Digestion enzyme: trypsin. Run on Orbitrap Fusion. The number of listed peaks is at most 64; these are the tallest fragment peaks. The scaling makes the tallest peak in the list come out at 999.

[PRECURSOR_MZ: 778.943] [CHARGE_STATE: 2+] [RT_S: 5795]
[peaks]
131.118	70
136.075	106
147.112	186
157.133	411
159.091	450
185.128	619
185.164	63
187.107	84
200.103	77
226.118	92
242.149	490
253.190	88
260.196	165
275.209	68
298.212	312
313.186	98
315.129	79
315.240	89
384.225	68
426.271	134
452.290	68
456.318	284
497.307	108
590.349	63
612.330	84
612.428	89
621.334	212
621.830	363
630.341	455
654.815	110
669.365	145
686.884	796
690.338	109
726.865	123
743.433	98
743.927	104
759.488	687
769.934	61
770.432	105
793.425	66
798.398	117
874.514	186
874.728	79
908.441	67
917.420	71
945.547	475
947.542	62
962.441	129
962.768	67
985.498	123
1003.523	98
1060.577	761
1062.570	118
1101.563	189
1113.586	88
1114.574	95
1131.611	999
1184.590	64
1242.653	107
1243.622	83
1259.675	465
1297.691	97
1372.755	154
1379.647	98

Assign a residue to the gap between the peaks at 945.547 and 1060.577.
The difference is 115.030, which corresponds to aspartate (D), residue mass 115.027.

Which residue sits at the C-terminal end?
Lysine (K)

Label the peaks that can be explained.
147.112 -> y1, 260.196 -> y2, 456.318 -> y4, 759.488 -> y6, 874.514 -> y7, 945.547 -> y8, 1060.577 -> y9, 1131.611 -> y10, 1259.675 -> y11, 630.341 -> y11^2, 1372.755 -> y12, 686.884 -> y12^2, 743.433 -> y13^2, 185.128 -> b2, 298.212 -> b3, 426.271 -> b4, 497.307 -> b5, 612.330 -> b6, 798.398 -> b8, 1101.563 -> b10, 1297.691 -> b12, 1114.574 -> y10-17, 1242.653 -> y11-17, 621.334 -> y11-18^2, 621.830 -> y11-17^2, 157.133 -> a2, 769.934 -> precursor-18^2, 770.432 -> precursor-17^2, 200.103 -> internal-QA, 242.149 -> internal-LQ, 313.186 -> internal-LQA, 315.129 -> internal-QAD

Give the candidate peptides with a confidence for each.
ALLQADADFRPVLK
Certainty: 99%

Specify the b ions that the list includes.
b2, b3, b4, b5, b6, b8, b10 and b12.

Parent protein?
Small ribosomal subunit protein uS9 (rpsI, A0ABV1DFG2, Enterocloster hominis), residues 86 to 99.

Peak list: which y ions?
y1, y2, y4, y6, y7, y8, y9, y10, y11, y12 and y13.